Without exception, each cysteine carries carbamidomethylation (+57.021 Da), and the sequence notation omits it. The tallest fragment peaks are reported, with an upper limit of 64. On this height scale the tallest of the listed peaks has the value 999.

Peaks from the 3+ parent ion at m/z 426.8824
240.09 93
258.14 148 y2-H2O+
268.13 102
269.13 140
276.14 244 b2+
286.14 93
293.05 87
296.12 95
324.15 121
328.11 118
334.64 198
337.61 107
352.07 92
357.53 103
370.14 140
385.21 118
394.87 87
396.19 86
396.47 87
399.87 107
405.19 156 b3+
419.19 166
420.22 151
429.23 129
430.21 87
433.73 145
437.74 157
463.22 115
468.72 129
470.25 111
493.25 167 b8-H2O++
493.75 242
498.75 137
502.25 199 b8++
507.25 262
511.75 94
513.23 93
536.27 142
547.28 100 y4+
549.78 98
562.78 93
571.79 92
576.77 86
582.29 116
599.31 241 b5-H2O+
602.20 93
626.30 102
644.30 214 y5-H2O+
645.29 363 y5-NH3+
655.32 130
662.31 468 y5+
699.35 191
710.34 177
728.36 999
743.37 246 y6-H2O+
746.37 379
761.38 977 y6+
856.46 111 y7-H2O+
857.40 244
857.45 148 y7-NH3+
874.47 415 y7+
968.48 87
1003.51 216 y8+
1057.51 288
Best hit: M[Oxidation]KEIVDRDEK [confident]
PTMs: oxidation on M1; Share of listed intensity explained: 38%; Bonds covered: 6 of 9; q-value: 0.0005; Source protein: Threonine--tRNA ligase (thrS, B8GZS7); Location: 129-138; Taxon: Caulobacter vibrioides

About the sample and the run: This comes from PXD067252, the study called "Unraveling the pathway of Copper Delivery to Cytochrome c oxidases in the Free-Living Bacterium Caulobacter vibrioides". Origin (species): Caulobacter vibrioides NA1000. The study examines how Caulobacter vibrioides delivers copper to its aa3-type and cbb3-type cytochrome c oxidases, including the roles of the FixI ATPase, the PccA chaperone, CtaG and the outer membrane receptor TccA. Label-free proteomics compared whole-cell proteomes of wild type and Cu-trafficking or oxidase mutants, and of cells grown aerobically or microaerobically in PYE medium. The proteins had been digested by trypsin. Spectrometer: timsTOF Pro.